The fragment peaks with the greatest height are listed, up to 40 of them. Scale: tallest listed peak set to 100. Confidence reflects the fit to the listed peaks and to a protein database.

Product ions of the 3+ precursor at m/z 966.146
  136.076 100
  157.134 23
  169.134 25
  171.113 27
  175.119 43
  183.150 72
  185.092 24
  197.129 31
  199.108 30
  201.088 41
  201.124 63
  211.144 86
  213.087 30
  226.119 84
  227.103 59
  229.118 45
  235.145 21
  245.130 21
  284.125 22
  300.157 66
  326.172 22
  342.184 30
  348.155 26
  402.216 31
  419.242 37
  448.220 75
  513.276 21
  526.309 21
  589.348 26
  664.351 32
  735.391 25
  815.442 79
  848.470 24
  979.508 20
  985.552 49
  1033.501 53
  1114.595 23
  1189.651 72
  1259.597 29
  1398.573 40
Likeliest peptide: DIAILQC[Carbamidomethyl]HGDC[Carbamidomethyl]DPLVPLMIASLTSEK (90%)
Modified residues: carbamidomethylation on C7 and carbamidomethylation on C11
Theoretical neutral mass: 2895.4180 Da
Matched intensity: 31%
Backbone bonds with an ion: 8 of 25
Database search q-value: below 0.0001
Source protein: Acyl-protein thioesterase 1 (PCBP3, A0ABI7Y4P1)
Location: 287-312
Measured neutral mass: 2895.416 Da
Order not fixed by the main ion series: D1-I2, I4-D12, P13-V15, P16-L17, S21-K26
Identified fragments:
mz,ion
1189.65,y11+
300.16,b3+
201.12,a2+
1033.50,y19-NH3++
229.12,b2+
1398.57,b12+
664.35,y6+
342.18,internal-PLM
735.39,y7+
848.47,y8+
326.17,internal-DPL
526.31,internal-PLMIA
979.51,y9+

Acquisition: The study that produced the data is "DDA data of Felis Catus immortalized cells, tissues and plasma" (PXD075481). Sampled organism(s): Felis catus. Conditions of this sample: material: brain tissue; health: healthy. The protease used was trypsin. The fragmentation method was HCD, and the measurements were made on Q Exactive HF.